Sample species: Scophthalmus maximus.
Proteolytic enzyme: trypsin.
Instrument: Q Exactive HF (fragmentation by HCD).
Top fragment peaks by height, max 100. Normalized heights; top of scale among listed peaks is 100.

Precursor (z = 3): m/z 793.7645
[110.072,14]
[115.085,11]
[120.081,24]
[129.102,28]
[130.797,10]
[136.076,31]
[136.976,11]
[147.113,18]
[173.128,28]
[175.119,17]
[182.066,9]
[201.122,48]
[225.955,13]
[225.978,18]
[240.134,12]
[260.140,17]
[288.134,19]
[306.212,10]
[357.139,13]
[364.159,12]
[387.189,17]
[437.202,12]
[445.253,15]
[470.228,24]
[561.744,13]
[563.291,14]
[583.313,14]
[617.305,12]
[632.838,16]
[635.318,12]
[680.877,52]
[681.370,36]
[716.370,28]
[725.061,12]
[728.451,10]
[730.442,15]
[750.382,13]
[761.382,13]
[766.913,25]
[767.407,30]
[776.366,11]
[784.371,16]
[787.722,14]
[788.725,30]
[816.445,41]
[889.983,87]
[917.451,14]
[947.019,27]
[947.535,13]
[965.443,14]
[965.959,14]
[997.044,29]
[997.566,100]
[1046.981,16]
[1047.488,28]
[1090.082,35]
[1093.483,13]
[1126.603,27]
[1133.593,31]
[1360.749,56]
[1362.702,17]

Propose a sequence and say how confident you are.
ISGETIFVTAPHEPTAGIIGVNR
Confidence: 99%

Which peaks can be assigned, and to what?
110.072 → imm. H
120.081 → imm. F
173.128 → a2
175.119 → y1
201.122 → b2
240.134 → b3-H2O
364.159 → internal-PHE
387.189 → b4
445.253 → y4
470.228 → b5-H2O
583.313 → b6-H2O
680.877 → y13++
728.451 → y7
766.913 → y15++
767.407 → y15++ iso1
816.445 → y16++
889.983 → y17++
997.044 → y19++
997.566 → y10
1090.082 → y21++
1126.603 → y11
1133.593 → y22++
1360.749 → y13

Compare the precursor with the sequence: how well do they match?
Taking 793.7604 as the calculated m/z, the error equals +5.1 ppm.

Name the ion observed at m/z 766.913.
m/z 766.913: y15++, the last 15 residues (TAPHEPTAGIIGVNR), charge 2+.